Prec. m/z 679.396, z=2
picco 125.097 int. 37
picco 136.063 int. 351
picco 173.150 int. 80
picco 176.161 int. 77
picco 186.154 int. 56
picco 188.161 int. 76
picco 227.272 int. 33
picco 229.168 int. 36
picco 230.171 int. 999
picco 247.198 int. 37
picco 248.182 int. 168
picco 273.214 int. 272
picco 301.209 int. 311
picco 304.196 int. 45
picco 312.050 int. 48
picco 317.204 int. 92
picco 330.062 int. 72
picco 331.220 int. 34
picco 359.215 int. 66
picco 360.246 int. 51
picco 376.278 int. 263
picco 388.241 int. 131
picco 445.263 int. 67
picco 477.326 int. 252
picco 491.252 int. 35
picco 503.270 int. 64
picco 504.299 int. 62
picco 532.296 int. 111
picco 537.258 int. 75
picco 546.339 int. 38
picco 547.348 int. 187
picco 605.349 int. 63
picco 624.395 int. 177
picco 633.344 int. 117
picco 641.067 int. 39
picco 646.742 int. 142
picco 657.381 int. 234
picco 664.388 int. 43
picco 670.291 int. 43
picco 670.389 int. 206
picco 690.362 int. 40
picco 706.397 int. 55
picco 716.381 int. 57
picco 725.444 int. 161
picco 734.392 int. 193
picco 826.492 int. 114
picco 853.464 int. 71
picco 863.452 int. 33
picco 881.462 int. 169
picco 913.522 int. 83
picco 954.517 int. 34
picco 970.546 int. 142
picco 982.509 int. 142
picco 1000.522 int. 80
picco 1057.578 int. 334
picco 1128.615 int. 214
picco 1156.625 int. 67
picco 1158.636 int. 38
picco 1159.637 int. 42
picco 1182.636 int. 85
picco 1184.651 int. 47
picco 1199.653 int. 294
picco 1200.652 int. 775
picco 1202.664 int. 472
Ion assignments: 376.28 y1 | 477.33 y2 | 624.40 y3 | 725.44 y4 | 826.49 y5 | 913.52 y6 | 970.55 y7 | 1057.58 y8 | 301.21 b1 | 388.24 b2 | 445.26 b3 | 532.30 b4 | 633.34 b5 | 734.39 b6 | 881.46 b7 | 982.51 b8 | 716.38 b6-H2O | 863.45 b7-H2O | 273.21 a1 | 360.25 a2 | 504.30 a4 | 605.35 a5 | 706.40 a6 | 853.46 a7 | 954.52 a8 | 670.39 parent-H2O++ | 230.17 whole tag
Peptide: [TMT6plex]-ASGSTTFTK[TMT6plex]
Est. probability: 99%
Close rivals: none found
Modifications: a TMT 6/10/11-plex tag on the N-terminus and a TMT 6/10/11-plex tag on K9 | Calculated mass: 1356.7655 Da | Matched intensity: 52% | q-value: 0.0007

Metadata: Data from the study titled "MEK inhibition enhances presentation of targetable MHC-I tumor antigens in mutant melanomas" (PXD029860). The biological source of the sample is Homo sapiens. MHC-I peptide immunoprecipitation from melanoma cell lines treated with MEK inhibitors (binimetinib or trametinib), multiplexed quantitative LC-MS/MS on Orbitrap Q Exactive HF-X or Orbitrap Exploris 480. Conditions of this sample: strain: SK-MEL-28; material: melanoma cells. Cleavage enzyme: trypsin. Mass spectrometer Orbitrap Exploris 480, fragmentation HCD.